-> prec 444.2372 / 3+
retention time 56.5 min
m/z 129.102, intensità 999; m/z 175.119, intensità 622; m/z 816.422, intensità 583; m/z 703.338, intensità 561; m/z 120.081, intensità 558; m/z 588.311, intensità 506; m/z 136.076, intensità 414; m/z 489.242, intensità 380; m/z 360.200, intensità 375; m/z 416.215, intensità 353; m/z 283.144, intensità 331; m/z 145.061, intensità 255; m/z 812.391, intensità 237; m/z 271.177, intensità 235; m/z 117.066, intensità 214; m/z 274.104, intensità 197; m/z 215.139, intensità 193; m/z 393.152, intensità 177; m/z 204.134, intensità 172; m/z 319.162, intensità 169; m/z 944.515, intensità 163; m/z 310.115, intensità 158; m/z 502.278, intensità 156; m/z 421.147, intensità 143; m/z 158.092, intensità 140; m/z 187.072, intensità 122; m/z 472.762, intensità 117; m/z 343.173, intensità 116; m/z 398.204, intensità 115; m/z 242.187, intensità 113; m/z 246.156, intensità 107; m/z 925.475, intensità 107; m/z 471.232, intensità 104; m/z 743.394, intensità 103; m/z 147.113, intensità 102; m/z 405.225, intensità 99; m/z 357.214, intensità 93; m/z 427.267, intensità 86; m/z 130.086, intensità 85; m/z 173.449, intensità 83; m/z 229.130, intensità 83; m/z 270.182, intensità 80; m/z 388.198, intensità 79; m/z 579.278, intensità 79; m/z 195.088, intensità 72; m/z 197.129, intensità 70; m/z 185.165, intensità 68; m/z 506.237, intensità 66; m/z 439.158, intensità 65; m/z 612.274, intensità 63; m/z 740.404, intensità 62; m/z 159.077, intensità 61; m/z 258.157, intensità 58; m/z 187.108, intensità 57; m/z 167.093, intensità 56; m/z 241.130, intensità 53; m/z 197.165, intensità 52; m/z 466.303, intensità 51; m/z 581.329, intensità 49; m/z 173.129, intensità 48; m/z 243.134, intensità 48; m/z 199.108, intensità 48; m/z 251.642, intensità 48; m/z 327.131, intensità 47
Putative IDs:
1) SGEIKLDVENAR 99%
Mods: none
Theoretical neutral mass: 1329.6888 Da
Precursor error: +0.7 ppm
Bonds covered: 10 of 11
Protein: LytR/CpsA/Psr regulator C-terminal domain-containing protein (HMPREF0397_1146, D5RD61)
Location: 109-120
Organism: Fusobacterium nucleatum
Precursor neutral mass: 1329.690 Da
Peaks accounted for:
mz,ion
175.12,y1 +R
246.16,y2 +A
360.20,y3 +N
489.24,y4 +E
588.31,y5 +V
703.34,y6 +D
816.42,y7 +L
944.52,y8 +K
472.76,y8^2
145.06,b2 +SG
274.10,b3 +E
743.39,b7
158.09,y1-17
229.13,y2-17
343.17,y3-17
471.23,y4-18
117.07,a2
159.08,internal GE-28
187.07,internal GE
215.14,internal EI-28
242.19,internal IK
243.13,internal EI
357.21,internal KLD

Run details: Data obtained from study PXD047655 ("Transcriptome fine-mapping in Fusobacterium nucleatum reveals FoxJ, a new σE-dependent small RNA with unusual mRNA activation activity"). Derived from Fusobacterium nucleatum subsp. nucleatum ATCC 23726. Gel band excision with in-gel trypsin digestion, or reduction/alkylation, acetone precipitation, Lys-C/trypsin digestion of total protein; nanoLC-MS/MS on Orbitrap Fusion ETD with EASY-nLC 1000; MaxQuant label-free quantification. Conditions of this sample: strain: ATCC 23726; material: cells; genome: NZ_CP028109.1. enzyme=trypsin. Instrument: Orbitrap Fusion, HCD.